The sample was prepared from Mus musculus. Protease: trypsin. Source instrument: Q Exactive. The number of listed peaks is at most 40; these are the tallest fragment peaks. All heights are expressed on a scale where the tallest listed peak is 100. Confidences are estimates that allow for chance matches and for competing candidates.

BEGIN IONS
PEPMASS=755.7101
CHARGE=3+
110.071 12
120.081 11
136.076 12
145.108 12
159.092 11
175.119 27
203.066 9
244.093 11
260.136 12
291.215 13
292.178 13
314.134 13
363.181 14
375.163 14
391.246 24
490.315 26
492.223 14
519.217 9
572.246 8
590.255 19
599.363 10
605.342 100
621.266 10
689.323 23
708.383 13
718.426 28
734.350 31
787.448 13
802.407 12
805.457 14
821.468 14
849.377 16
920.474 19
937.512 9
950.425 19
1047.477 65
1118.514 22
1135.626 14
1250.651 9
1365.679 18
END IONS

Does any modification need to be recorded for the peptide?
Yes, it is modified: an iTRAQ 4-plex tag on the N-terminus.

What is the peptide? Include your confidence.
[+144.1021]-FVVDLSDQVAPTDIEEGMR
Conf.: 99%
Could also be: nothing close

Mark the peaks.
120.081 imm. F
145.108 whole tag
175.119 y1
203.066 internal SD
244.093 internal DQ
292.178 b1
314.134 internal PTD
363.181 y3
391.246 b2
490.315 b3
492.223 y4
605.342 b4
621.266 y5
718.426 b5
734.350 y6
787.448 b6-H2O
805.457 b6
849.377 y7
950.425 y8
1047.477 y9
1118.514 y10